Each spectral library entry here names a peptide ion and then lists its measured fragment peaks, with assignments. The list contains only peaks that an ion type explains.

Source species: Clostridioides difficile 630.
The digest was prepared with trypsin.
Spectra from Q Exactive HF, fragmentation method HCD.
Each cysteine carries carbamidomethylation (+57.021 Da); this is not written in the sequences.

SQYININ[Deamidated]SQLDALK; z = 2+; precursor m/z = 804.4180
129.103 / 13 y1-H2O,
130.087 / 4 y1-NH3,
136.076 / 27 imm(Y),
147.113 / 11 y1,
198.089 / 3 b2-H2O,
199.072 / 5 b2-NH3,
200.139 / 5 internal-IN-CO,
216.098 / 100 b2,
228.137 / 3 internal-IN,
249.160 / 18 internal-YI-CO,
260.196 / 3 y2,
277.156 / 9 internal-YI,
331.235 / 10 y3,
379.162 / 50 b3,
391.198 / 12 internal-YIN,
446.260 / 10 y4,
464.251 / 3 a4,
492.246 / 3 b4,
559.344 / 3 y5,
589.263 / 3 b5-NH3,
606.290 / 3 b5,
774.436 / 27 y7,
889.464 / 63 y8,
1002.550 / 20 y9,
1099.572 / 3 y10-NH3,
1116.590 / 38 y10,
1229.677 / 12 y11,
1392.742 / 9 y12
Probability: 99%